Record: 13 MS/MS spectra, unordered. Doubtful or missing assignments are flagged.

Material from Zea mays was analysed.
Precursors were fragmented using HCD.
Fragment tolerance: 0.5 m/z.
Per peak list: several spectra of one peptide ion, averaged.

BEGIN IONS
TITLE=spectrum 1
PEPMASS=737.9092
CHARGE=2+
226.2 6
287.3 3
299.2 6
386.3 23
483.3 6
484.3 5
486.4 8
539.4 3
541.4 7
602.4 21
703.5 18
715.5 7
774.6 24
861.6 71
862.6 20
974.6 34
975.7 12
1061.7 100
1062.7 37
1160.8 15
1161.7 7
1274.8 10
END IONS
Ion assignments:
- 287.3: a3
- 386.3: a4
- 483.3: b5-H2O
- 486.4: y4-NH3
- 602.4: y5
- 703.5: y6
- 774.6: y7
- 861.6: y8
- 862.6: y8 iso1
- 974.6: y9
- 975.7: y9 iso1
- 1061.7: y10
- 1062.7: y10 iso1
- 1160.8: y11
- 1161.7: y11 iso1
- 1274.8: y12
Rank 1: VTNVSLSATVQDIK (almost certain)

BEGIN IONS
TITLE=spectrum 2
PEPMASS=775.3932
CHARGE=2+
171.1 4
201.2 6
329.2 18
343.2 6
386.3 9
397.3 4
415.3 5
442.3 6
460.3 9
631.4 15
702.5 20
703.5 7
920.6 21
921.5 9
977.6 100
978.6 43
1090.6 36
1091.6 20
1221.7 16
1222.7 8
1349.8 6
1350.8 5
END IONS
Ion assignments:
- 201.2: b2
- 329.2: y3 or b4
- 386.3: y4
- 442.3: b5-H2O
- 460.3: b5
- 631.4: y7
- 702.5: y8
- 703.5: y8 iso1
- 920.6: y10
- 921.5: y10 iso1
- 977.6: y11
- 978.6: y11 iso1
- 1090.6: y12
- 1091.6: y12 iso1
- 1221.7: y13 or b14
- 1349.8: y15
- 1350.8: y15 iso1
Rank 1: VTGAMIGFAASSAGPGR (almost certain)

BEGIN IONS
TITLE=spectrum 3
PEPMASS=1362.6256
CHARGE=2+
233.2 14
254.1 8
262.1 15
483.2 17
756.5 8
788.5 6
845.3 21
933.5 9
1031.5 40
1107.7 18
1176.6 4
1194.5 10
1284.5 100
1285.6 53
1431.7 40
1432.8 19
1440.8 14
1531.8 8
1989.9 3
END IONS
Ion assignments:
- 233.2: a2
- 262.1: y2
- 483.2: a4
- 845.3: y6
- 933.5: b8-H2O
- 1031.5: y8
- 1107.7: y19²⁺
- 1176.6: b10-H2O
- 1194.5: b10
- 1284.5: y11
- 1285.6: y11 iso1
- 1431.7: y12
- 1432.8: y12 iso1
- 1440.8: b12
Rank 1: YPSYPQSQGWVFPGVGEFIC[+57.0215]YDK (highly likely)
Protein: Beta-amylase (BMY1, P55005)
Organism: Zea mays

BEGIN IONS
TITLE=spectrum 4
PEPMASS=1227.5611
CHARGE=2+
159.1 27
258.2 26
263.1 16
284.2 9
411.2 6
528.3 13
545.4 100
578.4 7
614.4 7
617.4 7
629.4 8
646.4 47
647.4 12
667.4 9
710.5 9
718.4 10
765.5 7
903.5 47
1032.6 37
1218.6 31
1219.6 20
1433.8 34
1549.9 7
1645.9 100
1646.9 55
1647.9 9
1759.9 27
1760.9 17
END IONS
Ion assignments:
- 258.2: a2
- 528.3: y4-NH3
- 545.4: y4
- 629.4: y5-NH3
- 646.4: y5
- 647.4: y5 iso1
- 667.4: a5
- 903.5: y7
- 1032.6: y8
- 1433.8: y12
- 1645.9: y14
- 1646.9: y14 iso1
- 1759.9: y15
- 1760.9: y15 iso1
Rank 1: WVDFFNPDSQSVEWATPWSR (highly likely)

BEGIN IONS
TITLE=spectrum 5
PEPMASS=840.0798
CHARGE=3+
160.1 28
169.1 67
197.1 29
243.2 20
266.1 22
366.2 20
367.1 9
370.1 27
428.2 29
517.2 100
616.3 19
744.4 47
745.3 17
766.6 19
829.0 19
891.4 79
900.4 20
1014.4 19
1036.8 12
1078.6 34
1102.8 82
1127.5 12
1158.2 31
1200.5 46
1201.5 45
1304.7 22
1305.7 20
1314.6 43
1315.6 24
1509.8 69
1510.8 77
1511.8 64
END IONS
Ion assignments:
- 428.2: b3
- 744.4: y7
- 745.3: y7 iso1
- 766.6: y13²⁺
- 891.4: y8
- 1102.8: y19²⁺
- 1304.7: y11
- 1305.7: y11 iso1
Rank 1: WQLEEDADKVNLWFEVPGQSK (highly likely)

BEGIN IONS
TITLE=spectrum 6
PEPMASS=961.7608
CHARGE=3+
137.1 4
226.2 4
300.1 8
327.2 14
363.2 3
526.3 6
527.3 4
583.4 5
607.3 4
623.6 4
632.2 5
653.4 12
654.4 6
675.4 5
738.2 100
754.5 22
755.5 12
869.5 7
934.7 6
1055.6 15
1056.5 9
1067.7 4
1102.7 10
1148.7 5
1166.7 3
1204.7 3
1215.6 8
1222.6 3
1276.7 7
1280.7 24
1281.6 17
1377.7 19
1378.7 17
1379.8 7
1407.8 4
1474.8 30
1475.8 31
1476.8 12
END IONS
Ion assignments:
- 327.2: b2
- 526.3: b4
- 583.4: b5
- 653.4: y5
- 654.4: y5 iso1
- 738.2: y13²⁺
- 754.5: y6
- 755.5: y6 iso1
- 869.5: y7
- 1055.6: y9
- 1056.5: y9 iso1
- 1166.7: y10-NH3
- 1280.7: y11
- 1281.6: y11 iso1
- 1377.7: y12
- 1378.7: y12 iso1
- 1474.8: y13
- 1475.8: y13 iso1
Rank 1: YYQAGSSEMFGSTPPPQGEDTPFHPR (highly likely)

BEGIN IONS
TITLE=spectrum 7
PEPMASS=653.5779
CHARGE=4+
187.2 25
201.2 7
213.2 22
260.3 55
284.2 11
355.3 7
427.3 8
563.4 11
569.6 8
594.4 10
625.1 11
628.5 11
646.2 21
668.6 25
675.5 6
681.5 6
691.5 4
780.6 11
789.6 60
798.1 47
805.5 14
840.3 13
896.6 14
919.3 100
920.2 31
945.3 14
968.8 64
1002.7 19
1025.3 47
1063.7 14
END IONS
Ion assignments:
- 260.3: y2
- 563.4: b5
- 569.6: y16-H2O³⁺ or b16-H2O³⁺
- 628.5: y12²⁺
- 646.2: y18³⁺
- 668.6: b19³⁺
- 691.5: b20-H2O³⁺
- 798.1: y15²⁺
- 805.5: b14²⁺
- 919.3: y17²⁺
- 945.3: y9
- 968.8: y18²⁺
- 1002.7: y10
- 1025.3: y19²⁺
Rank 1: YGQDVLVLESHDRPGGAAHSFDIK (highly likely)

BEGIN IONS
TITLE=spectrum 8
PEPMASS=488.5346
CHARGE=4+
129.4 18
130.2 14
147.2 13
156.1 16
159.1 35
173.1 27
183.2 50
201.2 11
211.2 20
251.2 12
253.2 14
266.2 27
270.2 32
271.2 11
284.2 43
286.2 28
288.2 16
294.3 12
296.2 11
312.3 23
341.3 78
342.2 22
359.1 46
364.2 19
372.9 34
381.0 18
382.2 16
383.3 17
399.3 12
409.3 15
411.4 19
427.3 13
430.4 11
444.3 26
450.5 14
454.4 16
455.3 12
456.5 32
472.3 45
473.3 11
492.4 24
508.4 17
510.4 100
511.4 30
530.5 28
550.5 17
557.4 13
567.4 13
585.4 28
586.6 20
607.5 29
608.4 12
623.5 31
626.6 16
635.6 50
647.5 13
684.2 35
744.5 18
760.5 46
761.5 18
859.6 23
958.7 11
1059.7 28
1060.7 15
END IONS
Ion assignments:
- 130.2: y1-NH3
- 147.2: y1
- 159.1: W immonium
- 266.2: y2-H2O
- 270.2: b2-H2O
- 284.2: y2
- 288.2: b2
- 312.3: y5²⁺
- 341.3: b3-H2O
- 359.1: b3
- 381.0: y6²⁺
- 430.4: y7²⁺
- 444.3: a4
- 456.5: y12³⁺
- 472.3: b4
- 473.3: b4 iso1
- 492.4: y4-H2O
- 510.4: y4
- 511.4: y4 iso1
- 530.5: y9²⁺
- 557.4: a5
- 567.4: b5-H2O
- 585.4: b5
- 623.5: y5
- 635.6: y11²⁺
- 684.2: y12²⁺
- 760.5: y6
- 859.6: y7
- 958.7: y8
- 1059.7: y9
- 1060.7: y9 iso1
Rank 1: WTALIPPITVVHLPEHK (almost certain)

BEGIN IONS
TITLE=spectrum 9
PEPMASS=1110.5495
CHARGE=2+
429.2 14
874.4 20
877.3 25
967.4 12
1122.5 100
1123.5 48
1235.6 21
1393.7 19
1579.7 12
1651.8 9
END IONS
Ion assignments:
- 429.2: a4
- 967.4: b10-H2O
- 1122.5: y10
- 1123.5: y10 iso1
- 1235.6: y11
- 1393.7: y13
- 1579.7: y15
Rank 1: VVEEIAADGTLPSYGDLEDVK (about even)

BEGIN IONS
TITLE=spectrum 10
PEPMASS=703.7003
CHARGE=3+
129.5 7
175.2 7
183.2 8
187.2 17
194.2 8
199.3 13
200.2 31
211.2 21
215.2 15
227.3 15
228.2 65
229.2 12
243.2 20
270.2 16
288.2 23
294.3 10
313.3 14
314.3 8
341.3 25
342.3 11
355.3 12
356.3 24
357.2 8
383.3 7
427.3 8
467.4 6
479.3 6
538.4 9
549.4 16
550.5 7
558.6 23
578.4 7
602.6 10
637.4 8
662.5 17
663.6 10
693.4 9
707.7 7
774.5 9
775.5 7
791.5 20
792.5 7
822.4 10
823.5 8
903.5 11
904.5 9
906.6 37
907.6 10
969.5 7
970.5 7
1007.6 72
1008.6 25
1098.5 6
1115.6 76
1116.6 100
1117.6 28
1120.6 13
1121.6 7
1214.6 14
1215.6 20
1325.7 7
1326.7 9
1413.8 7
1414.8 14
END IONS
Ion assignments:
- 200.2: a2
- 211.2: b2-NH3
- 228.2: b2
- 294.3: y2
- 313.3: a3
- 341.3: b3
- 538.4: y4
- 549.4: y9-H2O²⁺
- 558.6: y9²⁺
- 637.4: y5
- 707.7: y12²⁺
- 774.5: y6
- 903.5: y7
- 1098.5: y9-NH3
- 1115.6: y9
- 1214.6: y10
- 1325.7: y11-NH3
- 1413.8: y12
Rank 1: VQLLEIAQVPDEHVN[+0.9840]EFK (almost certain)

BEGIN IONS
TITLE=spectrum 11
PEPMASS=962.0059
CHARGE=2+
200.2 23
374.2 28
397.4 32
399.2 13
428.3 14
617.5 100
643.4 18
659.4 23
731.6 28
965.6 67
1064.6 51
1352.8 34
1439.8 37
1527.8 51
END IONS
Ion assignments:
- 397.4: b4
- 617.5: y5
- 731.6: y6 or b7
- 965.6: y8
- 1064.6: y9
- 1352.8: y12
- 1439.8: y13
Rank 1: VVVVSSC[+57.0215]GAVYANPIYPK (highly likely)

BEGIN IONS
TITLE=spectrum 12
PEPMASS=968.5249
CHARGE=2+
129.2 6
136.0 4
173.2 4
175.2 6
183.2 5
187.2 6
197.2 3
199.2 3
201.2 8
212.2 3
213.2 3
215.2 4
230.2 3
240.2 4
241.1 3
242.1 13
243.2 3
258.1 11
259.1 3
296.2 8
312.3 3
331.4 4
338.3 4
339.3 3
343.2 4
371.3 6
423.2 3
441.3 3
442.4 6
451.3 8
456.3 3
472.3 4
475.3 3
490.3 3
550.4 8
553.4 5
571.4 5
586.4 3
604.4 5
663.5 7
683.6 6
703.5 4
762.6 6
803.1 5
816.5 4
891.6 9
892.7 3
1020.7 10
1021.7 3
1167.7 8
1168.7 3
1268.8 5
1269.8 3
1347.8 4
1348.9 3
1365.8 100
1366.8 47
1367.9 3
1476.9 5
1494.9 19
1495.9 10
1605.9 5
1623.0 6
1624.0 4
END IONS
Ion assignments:
- 173.2: a2
- 175.2: y1
- 183.2: b2-H2O
- 201.2: b2
- 296.2: b3-H2O
- 338.3: y2
- 442.4: b4
- 451.3: y3
- 550.4: y4
- 553.4: b5-H2O
- 571.4: b5
- 663.5: y5
- 683.6: y11²⁺
- 762.6: y6
- 891.6: y7
- 892.7: y7 iso1
- 1020.7: y8
- 1021.7: y8 iso1
- 1167.7: y9
- 1168.7: y9 iso1
- 1268.8: y10
- 1269.8: y10 iso1
- 1347.8: y11-H2O
- 1365.8: y11
- 1366.8: y11 iso1
- 1476.9: y12-H2O
- 1494.9: y12
- 1495.9: y12 iso1
- 1605.9: y13-NH3
- 1623.0: y13
- 1624.0: y13 iso1
Rank 1: VTIQEPTFEEVIVLYR (almost certain)

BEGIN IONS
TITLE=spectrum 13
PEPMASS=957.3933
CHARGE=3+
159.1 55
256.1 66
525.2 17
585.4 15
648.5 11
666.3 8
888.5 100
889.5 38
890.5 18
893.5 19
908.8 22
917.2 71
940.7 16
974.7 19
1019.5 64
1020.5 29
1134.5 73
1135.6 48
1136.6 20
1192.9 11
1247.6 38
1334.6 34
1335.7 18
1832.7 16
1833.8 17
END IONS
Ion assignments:
- 159.1: a2
- 256.1: b3-H2O
- 585.4: y5
- 888.5: y8 or y16²⁺
- 917.2: y17²⁺
- 974.7: y18²⁺
- 1019.5: y9
- 1134.5: y10
- 1135.6: y10 iso1
- 1247.6: y11
- 1334.6: y12
- 1335.7: y12 iso1
- 1832.7: y17
Rank 1: VSSVDGGSSFDGPDDNSLDMSESDGHTR (highly likely)